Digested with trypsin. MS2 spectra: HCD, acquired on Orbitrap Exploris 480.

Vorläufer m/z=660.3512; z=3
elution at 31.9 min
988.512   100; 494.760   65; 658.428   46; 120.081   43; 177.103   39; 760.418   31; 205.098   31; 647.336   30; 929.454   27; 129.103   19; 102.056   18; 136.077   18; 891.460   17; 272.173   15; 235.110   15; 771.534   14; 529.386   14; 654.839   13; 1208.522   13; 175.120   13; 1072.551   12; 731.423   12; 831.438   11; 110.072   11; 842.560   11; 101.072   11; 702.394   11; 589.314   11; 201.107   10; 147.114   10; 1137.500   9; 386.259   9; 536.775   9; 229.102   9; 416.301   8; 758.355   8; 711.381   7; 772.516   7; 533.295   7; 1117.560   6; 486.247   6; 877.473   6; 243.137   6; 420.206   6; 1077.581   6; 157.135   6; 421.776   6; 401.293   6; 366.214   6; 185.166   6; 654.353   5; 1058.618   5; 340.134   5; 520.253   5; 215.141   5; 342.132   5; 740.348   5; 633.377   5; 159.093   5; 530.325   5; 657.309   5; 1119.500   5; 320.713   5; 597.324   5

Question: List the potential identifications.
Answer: SDFGHLTYSEAIEILRK (98%)

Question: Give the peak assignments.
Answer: {"102.056": "imm. E", "110.072": "imm. H", "120.081": "imm. F", "129.103": "y1-H2O", "136.077": "imm. Y", "147.114": "y1", "320.713": "y5-H2O^2", "386.259": "y6^2", "416.301": "y3", "421.776": "y7^2", "529.386": "y4", "654.353": "precursor-H2O^3", "657.309": "b6", "658.428": "y5", "740.348": "b7-H2O", "758.355": "b7", "842.560": "y7", "1058.618": "y9", "1119.500": "b10-H2O", "1137.500": "b10", "1208.522": "b11"}
Apparently also in the isolation window: TRSPFLEKYADLFPEDPMKEVK, 4+, precursor 660.85. Ions: b5 589.314, b6 702.394, y6 731.423, b7 831.438